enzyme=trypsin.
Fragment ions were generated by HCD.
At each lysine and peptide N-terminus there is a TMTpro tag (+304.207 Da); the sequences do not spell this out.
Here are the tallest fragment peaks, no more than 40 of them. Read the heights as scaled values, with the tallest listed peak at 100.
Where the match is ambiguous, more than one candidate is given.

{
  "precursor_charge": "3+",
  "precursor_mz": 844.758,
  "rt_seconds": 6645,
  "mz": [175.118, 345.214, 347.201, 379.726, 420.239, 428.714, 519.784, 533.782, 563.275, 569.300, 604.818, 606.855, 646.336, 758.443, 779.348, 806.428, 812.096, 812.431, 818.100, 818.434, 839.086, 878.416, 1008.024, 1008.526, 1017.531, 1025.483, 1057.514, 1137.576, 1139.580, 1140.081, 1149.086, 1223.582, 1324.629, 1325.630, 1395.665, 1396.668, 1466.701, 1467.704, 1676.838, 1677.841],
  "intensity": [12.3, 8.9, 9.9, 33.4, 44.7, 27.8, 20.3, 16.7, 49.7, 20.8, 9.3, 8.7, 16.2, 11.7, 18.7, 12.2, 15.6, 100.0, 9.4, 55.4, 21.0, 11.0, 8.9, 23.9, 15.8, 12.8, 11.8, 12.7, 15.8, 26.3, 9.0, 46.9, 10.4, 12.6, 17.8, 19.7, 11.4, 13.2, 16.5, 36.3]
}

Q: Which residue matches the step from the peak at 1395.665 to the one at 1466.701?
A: Peak-to-peak difference 71.036; matches alanine (A), residue mass 71.037.

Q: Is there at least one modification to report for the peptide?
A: Yes. Mods: phosphorylation on S4.

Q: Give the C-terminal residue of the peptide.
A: R (arginine).

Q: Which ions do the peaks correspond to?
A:
y1+: 175.118
b3++: 345.214
y3+: 347.201
b4-H3PO4++: 379.726
b1+: 420.239
b4++: 428.714
b6++: 533.782
y5+: 563.275
b7++: 569.300
b8++: 604.818
b9-H2O++: 646.336
b4-H3PO4+: 758.443
y7+: 779.348
precursor-H3PO4+++: 812.096
precursor-NH3+++: 839.086
y8+: 878.416
y19-H3PO4++: 1008.024
y9+: 1025.483
y11+: 1223.582
y12+: 1324.629
y12+ M+1: 1325.630
y13+: 1395.665
y13+ M+1: 1396.668
y14+: 1466.701
y14+ M+1: 1467.704
y16+: 1676.838

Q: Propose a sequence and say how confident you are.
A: DLRS[+79.9663]PLAATPTFVTDSETAR (confident)

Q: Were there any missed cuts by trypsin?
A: The peptide has 1, after R3.

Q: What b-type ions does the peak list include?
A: b1, b3, b4, b6, b7 and b8.

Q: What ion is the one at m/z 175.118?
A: What appears at m/z 175.118 is y1+, namely the last residue (R), charge 1+.